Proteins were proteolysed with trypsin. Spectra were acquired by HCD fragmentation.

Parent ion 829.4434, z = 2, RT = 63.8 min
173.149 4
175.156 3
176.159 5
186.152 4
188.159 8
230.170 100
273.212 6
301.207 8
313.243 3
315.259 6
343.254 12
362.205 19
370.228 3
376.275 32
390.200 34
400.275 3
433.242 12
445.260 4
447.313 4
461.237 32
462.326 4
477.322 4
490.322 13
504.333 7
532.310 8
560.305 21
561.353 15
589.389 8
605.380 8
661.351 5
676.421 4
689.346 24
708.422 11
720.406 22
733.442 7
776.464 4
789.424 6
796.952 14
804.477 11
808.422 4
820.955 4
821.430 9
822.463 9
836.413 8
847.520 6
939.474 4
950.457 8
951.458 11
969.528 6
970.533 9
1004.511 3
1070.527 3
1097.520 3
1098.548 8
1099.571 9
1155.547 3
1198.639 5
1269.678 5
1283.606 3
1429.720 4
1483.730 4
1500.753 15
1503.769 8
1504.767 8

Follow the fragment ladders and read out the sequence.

Since the precursor at m/z 829.4434 has charge 2+, its neutral mass is 1656.872 Da.

y ladder as read from the C-terminus, with water plus a proton (19.018) as the base:
y1 376.275: +357.257 = K(+229.16)
y2 504.333: +128.058 = Q
y3 561.353: +57.020 = G
y4 708.422: +147.069 = F
y5 822.463: +114.041 = N
y6 969.528: +147.065 = F
How far from the last y ion to MH+? 688.35 = residues left unassigned

b series | from N-terminus | start H+ (1.007):
b1 390.200: +389.193 = C(+57.02) with the terminal +229.16
b2 461.237: +71.037 = A
b3 560.305: +99.068 = V
b4 689.346: +129.041 = E
b5 836.413: +147.067 = F
b6 950.457: +114.044 = N
b7 1097.520: +147.063 = F
What is left from the last b ion to MH+ less water: 542.35 = residues left unassigned

With a calculated mass of 1656.870 Da, [TMT6plex]-C[Carbamidomethyl]AVEFNFGQK[TMT6plex] is the matched peptide.

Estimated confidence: 99%
Ions assigned: y1 376.275, y2 504.333, y3 561.353, y4 708.422, y5 822.463, y6 969.528, b1 390.200, b2 461.237, b3 560.305, b4 689.346, b5 836.413, b6 950.457, b7 1097.520, a1 362.205, a2 433.242, a3 532.310, a4 661.351, a5 808.422, cleaved tag 230.170